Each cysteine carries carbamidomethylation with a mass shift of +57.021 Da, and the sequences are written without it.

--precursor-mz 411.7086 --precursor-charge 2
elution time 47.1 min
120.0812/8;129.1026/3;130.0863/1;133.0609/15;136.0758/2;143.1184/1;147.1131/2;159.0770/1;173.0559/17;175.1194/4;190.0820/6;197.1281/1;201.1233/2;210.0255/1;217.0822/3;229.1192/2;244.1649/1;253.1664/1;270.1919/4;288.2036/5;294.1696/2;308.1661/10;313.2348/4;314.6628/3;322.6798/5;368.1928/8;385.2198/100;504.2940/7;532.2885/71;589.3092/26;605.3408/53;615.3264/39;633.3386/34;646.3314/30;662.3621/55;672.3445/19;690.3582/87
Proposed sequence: RLDFTGN
Confidence in the match: 98%
PTMs: none
Calculated mass: 821.4032 Da
Intensity explained: 85%
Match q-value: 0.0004
Protein match: Mimecan (OGN, P20774)
Fragment annotation:
- 133.06: y1+ +N
- 190.08: y2+ +G
- 270.19: b2+ +RL
- 385.22: b3+ +D
- 532.29: b4+ +F
- 633.34: b5+ +T
- 690.36: b6+ +G
- 173.06: y2-NH3+
- 253.17: b2-NH3+
- 368.19: b3-NH3+
- 615.33: b5-H2O+
- 308.17: b5-H2O++
- 672.34: b6-H2O+
- 504.29: a4+
- 605.34: a5+
- 662.36: a6+
- 159.08: internal-TG
- 201.12: internal-LD-CO
- 229.12: internal-LD
- 120.08: immonium F

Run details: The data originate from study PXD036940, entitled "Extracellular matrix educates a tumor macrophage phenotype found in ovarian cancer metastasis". This sample is of Homo sapiens origin. The sample: clinical group: ovarian cancer metastasis; extract: ECM enrichment, urea solubilization, trypsin digest. Peptides were generated by digestion with trypsin. Instrument used: Q Exactive.